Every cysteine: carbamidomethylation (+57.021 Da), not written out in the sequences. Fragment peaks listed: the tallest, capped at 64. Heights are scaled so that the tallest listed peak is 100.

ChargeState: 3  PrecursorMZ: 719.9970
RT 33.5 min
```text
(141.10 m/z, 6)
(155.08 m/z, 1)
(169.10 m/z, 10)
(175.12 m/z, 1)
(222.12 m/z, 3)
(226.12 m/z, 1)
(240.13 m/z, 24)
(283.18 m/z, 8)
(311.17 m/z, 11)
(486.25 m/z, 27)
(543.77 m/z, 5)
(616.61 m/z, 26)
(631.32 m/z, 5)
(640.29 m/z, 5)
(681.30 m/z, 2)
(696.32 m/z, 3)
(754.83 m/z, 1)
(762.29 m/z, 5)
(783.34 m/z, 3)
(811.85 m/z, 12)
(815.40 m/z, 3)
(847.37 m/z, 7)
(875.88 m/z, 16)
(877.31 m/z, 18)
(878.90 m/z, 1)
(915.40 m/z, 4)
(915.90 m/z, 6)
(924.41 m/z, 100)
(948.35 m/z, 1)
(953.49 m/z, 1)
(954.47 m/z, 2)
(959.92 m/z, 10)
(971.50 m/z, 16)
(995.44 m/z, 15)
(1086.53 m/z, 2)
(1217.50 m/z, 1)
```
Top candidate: APAAPGAGGFCDDPSRPASSGGR
Estimated probability: 0.99
Other possibilities: none
Chemical formula: C88H136N30O32S
Calculated monoisotopic mass: 2156.9658 Da
Explained intensity: 85%
Source protein: Uncharacterized protein (TGME49_313270, S8G2W7)
Residues: 1219-1241
Protein's organism: Toxoplasma gondii
Order not shown by the fragments: C11-D12, P14-R16, P17-G22
Peak identities:
141.10: a2
155.08: internal-PG
169.10: b2
175.12: y1
222.12: b3-H2O
226.12: internal-APG
240.13: b3
283.18: a4
311.17: b4
486.25: y10(2+)
543.77: y11(2+)
631.32: y7
640.29: y20(3+)
681.30: y13(2+)
696.32: y22(3+)
754.83: y14(2+)
783.34: y15(2+)
811.85: y16(2+)
847.37: y17(2+)
875.88: y18(2+)
915.40: y19-H2O(2+)
915.90: y19-NH3(2+)
924.41: y19(2+)
953.49: y10-H2O
954.47: y10-NH3
959.92: y20(2+)
971.50: y10
995.44: y21(2+)
1086.53: y11

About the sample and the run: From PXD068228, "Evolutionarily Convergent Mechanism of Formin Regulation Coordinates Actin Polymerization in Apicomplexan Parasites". The sample under study is from Toxoplasma gondii ME49. Sample conditions: strain: ME49; extract: in-gel tryptic digest. The proteins underwent trypsin digestion. The instrument in this experiment was Orbitrap Eclipse.